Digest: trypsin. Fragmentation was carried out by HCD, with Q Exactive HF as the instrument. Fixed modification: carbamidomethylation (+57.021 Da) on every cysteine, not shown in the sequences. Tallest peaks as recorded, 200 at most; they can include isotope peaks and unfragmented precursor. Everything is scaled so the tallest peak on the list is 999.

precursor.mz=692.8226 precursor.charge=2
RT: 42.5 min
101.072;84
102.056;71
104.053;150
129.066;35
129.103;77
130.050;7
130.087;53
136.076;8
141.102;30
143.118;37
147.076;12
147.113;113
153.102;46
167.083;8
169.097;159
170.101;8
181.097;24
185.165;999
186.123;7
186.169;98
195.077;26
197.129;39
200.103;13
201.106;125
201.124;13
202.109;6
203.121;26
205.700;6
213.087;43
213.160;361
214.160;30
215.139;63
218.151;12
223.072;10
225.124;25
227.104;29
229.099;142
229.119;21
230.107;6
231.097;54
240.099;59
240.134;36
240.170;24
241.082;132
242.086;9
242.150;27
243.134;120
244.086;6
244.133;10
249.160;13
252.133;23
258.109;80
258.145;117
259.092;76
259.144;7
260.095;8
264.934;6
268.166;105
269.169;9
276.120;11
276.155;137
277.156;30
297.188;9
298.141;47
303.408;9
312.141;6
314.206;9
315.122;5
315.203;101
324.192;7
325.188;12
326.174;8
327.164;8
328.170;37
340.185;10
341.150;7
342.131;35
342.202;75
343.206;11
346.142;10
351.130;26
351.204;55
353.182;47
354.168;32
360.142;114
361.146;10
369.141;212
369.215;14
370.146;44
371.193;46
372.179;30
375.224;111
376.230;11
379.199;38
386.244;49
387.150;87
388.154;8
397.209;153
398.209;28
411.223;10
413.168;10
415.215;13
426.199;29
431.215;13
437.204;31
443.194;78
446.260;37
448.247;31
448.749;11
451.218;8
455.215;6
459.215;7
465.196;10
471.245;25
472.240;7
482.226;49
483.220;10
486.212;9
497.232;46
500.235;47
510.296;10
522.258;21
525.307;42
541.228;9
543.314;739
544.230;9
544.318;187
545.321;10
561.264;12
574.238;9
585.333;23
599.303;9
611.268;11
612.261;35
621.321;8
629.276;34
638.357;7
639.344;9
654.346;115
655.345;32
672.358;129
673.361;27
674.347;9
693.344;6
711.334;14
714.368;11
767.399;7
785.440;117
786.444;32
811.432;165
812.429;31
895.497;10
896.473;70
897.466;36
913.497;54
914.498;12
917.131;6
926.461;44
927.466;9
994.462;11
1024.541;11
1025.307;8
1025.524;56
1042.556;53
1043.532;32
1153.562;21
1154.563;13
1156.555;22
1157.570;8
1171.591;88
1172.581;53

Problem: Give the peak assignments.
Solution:
ion	m/z
y(1)	147.113
y(2)	218.151
y(3)	315.203
y(4)	386.244
y(6)	585.333
y(7)	714.368
y(8)	811.432
y(9)	926.461
y(10)	1025.524
y(11)	1156.555
b(2)	229.099
b(3)	360.142
b(4)	459.215
b(5)	574.238
y(1)-H2O	129.103
y(1)-NH3	130.087
y(2)-NH3	201.124
y(4)-NH3	369.215
y(8)-H2O++	397.209
y(9)-NH3++	455.215
b(3)-H2O	342.131
a(2)	201.106
a(4)	431.215
Imm-Q	101.072
Imm-E	102.056
Imm-M	104.053
a(2) iso1	202.109
b(3) iso1	361.146
y(8) iso1	812.429
y(9) iso1	927.466

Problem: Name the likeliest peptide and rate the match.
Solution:
1. MPMVDPEAQAPAK, 0.90
Probably mixed in: VIEEQLEPAVEK [z=2] - b(2) 213.160, y(2) 276.155, b(3) 342.202, y(3) 375.224, y(4) 446.260, b(4) 471.245, y(5) 543.314, b(5) 599.303, y(6) 672.358, y(7) 785.440, y(8) 913.497, y(10) 1171.591